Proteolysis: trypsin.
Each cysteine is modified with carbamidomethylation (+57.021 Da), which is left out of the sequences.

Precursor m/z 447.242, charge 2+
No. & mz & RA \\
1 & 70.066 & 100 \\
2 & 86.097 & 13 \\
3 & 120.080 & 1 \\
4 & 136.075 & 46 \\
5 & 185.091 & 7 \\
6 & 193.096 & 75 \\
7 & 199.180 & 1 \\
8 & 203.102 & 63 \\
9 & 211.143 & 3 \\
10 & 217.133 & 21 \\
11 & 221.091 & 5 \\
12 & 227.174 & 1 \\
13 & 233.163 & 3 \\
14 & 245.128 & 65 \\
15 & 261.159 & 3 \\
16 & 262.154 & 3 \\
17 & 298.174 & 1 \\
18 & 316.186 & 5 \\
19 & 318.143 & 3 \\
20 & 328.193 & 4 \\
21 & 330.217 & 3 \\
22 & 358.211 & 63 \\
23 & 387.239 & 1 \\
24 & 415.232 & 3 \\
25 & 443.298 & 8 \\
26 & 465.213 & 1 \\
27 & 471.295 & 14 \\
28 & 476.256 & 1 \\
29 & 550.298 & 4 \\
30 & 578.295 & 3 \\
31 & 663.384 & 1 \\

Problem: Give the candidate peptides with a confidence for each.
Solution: GYPFILPS - near certain, 99%

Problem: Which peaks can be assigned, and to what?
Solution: imm(P) (70.066), a2+ (193.096), PF internal (245.128), y2+ (203.102), PFI internal (358.211), imm(Y) (136.075), PF-CO internal (217.133), PFIL internal (471.295), imm(L/I) (86.097), y2-H2O+ (185.091), y3+ (316.186), b2+ (221.091), a5+ (550.298), LP internal (211.143), b3+ (318.143), FI internal (261.159), b5+ (578.295), FI-CO internal (233.163), IL-CO internal (199.180), b4+ (465.213), IL internal (227.174), imm(F) (120.080), y3-H2O+ (298.174)